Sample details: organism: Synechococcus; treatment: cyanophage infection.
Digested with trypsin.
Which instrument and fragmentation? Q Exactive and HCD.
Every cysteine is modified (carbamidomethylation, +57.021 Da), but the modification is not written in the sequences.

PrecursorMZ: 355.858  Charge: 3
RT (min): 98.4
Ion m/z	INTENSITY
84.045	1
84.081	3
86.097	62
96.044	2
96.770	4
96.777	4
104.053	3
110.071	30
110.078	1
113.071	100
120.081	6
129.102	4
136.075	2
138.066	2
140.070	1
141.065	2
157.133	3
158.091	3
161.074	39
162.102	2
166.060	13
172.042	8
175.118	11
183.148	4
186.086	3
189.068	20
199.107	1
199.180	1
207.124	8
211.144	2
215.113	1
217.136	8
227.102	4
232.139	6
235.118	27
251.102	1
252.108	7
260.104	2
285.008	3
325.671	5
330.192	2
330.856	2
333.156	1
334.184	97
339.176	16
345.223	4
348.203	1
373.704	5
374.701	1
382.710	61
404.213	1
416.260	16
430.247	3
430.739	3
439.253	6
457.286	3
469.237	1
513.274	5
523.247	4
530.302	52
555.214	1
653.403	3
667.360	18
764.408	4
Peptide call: GMLPHNALGR, probability 0.99
PTMs: none; Calculated mass: 1064.5549 Da; Explained intensity: 69%; Cleavages seen: 8 of 9; Stretches of unproven order: G1-M2
What each peak is:
- 86.097: Imm-L/I
- 104.053: Imm-M
- 110.071: Imm-H
- 158.091: y1-NH3
- 161.074: a2
- 175.118: y1
- 183.148: internal LP-CO
- 186.086: internal NA
- 189.068: b2
- 207.124: internal PH-CO
- 211.144: internal LP
- 215.113: y2-NH3
- 232.139: y2
- 235.118: internal PH
- 252.108: internal HN
- 325.671: y6-NH3(2+)
- 334.184: y6(2+)
- 345.223: y3
- 348.203: internal LPH
- 382.710: y7(2+)
- 416.260: y4
- 430.739: y8-NH3(2+)
- 439.253: y8(2+)
- 513.274: y5-NH3
- 530.302: y5
- 667.360: y6
- 764.408: y7